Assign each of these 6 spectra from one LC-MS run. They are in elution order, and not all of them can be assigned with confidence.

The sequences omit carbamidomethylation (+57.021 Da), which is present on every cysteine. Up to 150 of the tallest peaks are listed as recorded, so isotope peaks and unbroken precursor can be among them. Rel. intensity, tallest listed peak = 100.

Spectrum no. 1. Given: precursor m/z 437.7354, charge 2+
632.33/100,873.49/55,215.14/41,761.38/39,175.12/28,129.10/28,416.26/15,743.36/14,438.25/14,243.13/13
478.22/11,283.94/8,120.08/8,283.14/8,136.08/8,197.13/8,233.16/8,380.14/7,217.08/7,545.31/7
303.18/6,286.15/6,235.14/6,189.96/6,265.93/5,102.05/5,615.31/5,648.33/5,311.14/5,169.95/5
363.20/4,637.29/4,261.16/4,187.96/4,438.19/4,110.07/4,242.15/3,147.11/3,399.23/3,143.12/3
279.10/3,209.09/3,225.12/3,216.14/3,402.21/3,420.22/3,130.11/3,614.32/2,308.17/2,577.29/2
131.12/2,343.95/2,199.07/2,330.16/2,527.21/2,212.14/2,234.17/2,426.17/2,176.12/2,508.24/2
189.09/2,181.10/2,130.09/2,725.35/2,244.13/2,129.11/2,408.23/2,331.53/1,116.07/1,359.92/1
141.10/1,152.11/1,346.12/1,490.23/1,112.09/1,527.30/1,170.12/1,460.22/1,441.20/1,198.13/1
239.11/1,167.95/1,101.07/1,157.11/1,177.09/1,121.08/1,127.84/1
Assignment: LESEIQR
P(correct): 85%
Competing matches: LESELQR [10%]
Theoretical neutral mass: 873.4556 Da
Peak identities for the first candidate: 101.07 Q immonium, 102.05 E immonium, 112.09 R-NH3 immonium, 129.11 R immonium, 157.11 y1-H2O, 175.12 y1, 176.12 y1+i, 189.09 int. ES-CO, 199.07 int. ES-H2O, 215.14 a2, 216.14 a2+i, 217.08 int. ES, 225.12 b2-H2O, 242.15 int. IQ, 243.13 b2, 244.13 b2+i, 286.15 y2-NH3, 303.18 y2, 330.16 b3, 346.12 int. ESE, 399.23 y3-NH3, 416.26 y3, 527.30 y4-H2O, 545.31 y4, 614.32 y5-H2O, 615.31 y5-NH3, 632.33 y5, 743.36 y6-H2O, 761.38 y6

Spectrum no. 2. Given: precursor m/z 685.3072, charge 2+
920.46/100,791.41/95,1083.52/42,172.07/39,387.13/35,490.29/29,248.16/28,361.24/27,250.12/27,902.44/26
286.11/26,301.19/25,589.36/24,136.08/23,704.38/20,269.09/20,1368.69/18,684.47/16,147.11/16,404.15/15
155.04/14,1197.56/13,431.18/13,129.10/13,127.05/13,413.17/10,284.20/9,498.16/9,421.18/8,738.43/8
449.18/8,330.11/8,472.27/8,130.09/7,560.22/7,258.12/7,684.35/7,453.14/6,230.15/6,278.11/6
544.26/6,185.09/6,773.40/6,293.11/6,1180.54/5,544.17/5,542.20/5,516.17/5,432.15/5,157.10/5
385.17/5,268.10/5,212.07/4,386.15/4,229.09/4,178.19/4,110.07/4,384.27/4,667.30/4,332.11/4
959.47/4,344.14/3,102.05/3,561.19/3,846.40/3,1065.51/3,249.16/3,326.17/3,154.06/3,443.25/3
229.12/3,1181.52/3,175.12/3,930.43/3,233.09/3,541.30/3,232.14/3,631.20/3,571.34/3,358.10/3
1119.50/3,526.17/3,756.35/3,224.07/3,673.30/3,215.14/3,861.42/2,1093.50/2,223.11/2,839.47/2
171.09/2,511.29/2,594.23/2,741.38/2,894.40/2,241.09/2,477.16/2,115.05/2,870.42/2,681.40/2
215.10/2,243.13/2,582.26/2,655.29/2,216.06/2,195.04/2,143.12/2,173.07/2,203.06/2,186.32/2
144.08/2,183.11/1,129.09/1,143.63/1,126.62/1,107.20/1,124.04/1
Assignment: no confident match
Some peaks fit a peptide that may have been co-isolated: GNNYESDVELTK (2+), giving 147.11 y1, 172.07 b2, 248.16 y2, 286.11 b3, 361.24 y3, 449.18 b4, 490.29 y4, 589.36 y5, 704.38 y6, 791.41 y7, 920.46 y8, 1083.52 y9, 1197.56 y10

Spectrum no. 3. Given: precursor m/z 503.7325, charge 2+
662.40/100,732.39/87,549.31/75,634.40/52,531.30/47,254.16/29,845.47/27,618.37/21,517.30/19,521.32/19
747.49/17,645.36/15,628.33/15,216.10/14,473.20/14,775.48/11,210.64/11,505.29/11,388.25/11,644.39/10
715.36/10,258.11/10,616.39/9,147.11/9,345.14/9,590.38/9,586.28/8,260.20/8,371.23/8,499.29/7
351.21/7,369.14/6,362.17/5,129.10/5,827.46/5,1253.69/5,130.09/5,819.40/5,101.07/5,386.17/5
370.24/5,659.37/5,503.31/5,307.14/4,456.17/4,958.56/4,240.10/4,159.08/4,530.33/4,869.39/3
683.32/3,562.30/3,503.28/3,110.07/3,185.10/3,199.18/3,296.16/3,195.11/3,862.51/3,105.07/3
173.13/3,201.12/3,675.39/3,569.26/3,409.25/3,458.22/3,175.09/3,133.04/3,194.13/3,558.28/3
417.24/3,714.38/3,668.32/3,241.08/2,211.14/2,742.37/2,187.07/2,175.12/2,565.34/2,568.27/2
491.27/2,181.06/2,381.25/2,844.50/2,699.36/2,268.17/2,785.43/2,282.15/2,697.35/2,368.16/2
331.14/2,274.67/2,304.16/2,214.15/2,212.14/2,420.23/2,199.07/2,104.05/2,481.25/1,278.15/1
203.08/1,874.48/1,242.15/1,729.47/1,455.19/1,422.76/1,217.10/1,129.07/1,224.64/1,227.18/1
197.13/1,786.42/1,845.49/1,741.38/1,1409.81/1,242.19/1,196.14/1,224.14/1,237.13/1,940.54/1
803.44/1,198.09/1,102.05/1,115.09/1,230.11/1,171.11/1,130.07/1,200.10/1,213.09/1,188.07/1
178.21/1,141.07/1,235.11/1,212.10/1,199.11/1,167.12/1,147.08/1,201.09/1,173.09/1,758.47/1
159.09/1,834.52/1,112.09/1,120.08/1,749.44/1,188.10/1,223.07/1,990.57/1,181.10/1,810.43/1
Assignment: none found
Some peaks fit a peptide that may have been co-isolated: MAQLAAICK (2+), giving 147.11 y1, 203.08 b2, 307.14 y2, 331.14 b3, 420.23 y3, 491.27 y4, 562.30 y5, 675.39 y6, 803.44 y7, 874.48 y8

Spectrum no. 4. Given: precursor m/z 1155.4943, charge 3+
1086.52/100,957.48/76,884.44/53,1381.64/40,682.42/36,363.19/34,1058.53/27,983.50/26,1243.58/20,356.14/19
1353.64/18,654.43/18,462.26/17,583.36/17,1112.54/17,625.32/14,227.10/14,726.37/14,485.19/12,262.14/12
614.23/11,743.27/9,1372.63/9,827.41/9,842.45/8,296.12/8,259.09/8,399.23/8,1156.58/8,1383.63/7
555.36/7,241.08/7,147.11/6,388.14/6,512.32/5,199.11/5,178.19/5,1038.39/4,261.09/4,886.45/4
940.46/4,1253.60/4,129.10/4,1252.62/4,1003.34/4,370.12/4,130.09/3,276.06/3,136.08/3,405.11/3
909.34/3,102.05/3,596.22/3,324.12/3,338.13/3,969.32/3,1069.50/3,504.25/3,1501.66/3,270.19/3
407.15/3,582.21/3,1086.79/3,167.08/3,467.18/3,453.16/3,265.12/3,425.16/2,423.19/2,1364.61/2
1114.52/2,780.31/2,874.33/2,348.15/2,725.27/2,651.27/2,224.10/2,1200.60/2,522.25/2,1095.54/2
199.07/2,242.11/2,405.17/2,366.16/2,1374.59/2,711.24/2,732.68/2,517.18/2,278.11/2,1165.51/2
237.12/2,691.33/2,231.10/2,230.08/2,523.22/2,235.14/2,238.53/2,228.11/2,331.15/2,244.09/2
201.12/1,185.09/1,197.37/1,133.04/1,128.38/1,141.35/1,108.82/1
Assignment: no reliable match

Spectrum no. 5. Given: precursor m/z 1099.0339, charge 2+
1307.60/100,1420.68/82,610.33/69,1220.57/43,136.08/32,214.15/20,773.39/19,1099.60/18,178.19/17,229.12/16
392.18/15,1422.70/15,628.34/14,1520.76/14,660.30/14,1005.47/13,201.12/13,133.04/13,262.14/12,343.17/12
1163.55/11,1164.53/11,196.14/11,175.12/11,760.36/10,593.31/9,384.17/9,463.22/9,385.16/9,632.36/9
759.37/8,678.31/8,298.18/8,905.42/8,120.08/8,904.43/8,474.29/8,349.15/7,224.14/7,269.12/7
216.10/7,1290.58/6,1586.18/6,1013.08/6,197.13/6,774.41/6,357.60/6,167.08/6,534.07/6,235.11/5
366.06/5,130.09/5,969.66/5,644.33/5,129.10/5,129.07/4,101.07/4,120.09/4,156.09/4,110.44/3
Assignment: no reliable match

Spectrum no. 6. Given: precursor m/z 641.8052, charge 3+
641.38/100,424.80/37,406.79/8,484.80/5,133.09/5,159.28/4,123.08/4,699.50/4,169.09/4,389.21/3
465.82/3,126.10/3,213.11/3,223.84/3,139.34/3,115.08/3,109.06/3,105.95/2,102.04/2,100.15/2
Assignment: no reliable match

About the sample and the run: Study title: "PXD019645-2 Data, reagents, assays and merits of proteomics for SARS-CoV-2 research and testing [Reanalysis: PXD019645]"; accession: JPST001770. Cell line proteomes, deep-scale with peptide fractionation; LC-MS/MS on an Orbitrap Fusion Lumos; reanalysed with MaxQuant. Protein cleavage by trypsin. Recorded on Orbitrap Fusion Lumos.